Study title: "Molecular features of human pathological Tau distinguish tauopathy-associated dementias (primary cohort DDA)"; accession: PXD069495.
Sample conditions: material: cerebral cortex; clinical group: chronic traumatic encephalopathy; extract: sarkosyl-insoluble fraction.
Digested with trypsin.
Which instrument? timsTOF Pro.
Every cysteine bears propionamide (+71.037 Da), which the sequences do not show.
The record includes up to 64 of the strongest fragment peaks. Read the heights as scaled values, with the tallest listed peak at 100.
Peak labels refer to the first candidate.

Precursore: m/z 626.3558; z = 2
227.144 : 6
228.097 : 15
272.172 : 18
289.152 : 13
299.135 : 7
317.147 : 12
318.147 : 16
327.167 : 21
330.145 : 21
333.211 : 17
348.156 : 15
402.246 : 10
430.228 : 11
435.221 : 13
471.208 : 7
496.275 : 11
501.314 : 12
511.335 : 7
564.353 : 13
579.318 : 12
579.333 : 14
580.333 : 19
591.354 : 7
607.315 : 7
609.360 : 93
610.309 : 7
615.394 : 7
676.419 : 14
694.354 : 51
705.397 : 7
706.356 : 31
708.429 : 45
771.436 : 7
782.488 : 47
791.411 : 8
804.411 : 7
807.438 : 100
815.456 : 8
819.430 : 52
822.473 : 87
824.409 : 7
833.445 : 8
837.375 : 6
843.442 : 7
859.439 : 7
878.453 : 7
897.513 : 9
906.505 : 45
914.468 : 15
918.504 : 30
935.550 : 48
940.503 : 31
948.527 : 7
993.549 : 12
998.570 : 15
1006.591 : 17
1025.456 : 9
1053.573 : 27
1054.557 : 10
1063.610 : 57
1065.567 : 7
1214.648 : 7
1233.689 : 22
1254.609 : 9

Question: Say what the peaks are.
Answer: 333.211 -> y3 +SVK; 496.275 -> y4 +Y; 609.360 -> y5 +L; 708.429 -> y6 +V; 822.473 -> y7 +N; 935.550 -> y8 +L; 1006.591 -> y9 +A; 1063.610 -> y10 +G; 317.147 -> b4; 430.228 -> b5 +L; 591.354 -> y5-H2O; 228.097 -> b3-H2O; 299.135 -> b4-H2O; 289.152 -> a4

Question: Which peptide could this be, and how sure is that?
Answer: {"STGALNVLYSVK": 0.99}

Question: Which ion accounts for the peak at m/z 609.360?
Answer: For m/z 609.360, the assignment is y5: the last 5 residues (LYSVK), charge 1+.

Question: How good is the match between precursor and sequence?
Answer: +8.0 ppm, based on a calculated m/z of 626.3508.